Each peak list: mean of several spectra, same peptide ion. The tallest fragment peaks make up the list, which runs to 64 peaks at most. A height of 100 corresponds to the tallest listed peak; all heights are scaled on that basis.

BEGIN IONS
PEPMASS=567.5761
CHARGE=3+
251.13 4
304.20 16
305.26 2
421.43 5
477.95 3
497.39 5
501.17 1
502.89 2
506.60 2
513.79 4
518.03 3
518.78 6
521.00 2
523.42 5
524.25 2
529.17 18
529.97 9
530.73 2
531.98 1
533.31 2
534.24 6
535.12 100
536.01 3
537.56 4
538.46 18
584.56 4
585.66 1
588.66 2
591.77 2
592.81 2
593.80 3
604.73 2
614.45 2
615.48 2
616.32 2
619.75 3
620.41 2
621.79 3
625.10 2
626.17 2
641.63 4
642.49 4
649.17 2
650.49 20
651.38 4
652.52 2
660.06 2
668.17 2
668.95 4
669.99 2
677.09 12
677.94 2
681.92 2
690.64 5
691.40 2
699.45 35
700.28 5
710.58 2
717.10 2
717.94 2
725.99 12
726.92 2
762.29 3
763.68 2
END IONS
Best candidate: IHNHRNS[Phospho]LDDDER
P(correct): 0.99
Not ruled out: none close
Formula: C64H102N25O28P; Calculated monoisotopic mass: 1699.7064 Da; Order not shown by the fragments: I1-H2, H4-S7, E12-R13
Ions assigned:
304.20	y2
534.24	y4
649.17	y5
762.29	y6
668.95	y10(2+)
725.99	y11(2+)
251.13	b2
699.45	b11(2+)
677.09	y11-H3PO4(2+)
421.43	b7-H3PO4(2+)
477.95	b8-H3PO4(2+)
592.81	b10-H3PO4(2+)
650.49	b11-H3PO4(2+)
535.12	prec-H3PO4(3+)

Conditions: The analysed material came from Plasmodium falciparum. Ions fragmented via CID. Fragment m/z values are accurate only to about 0.5.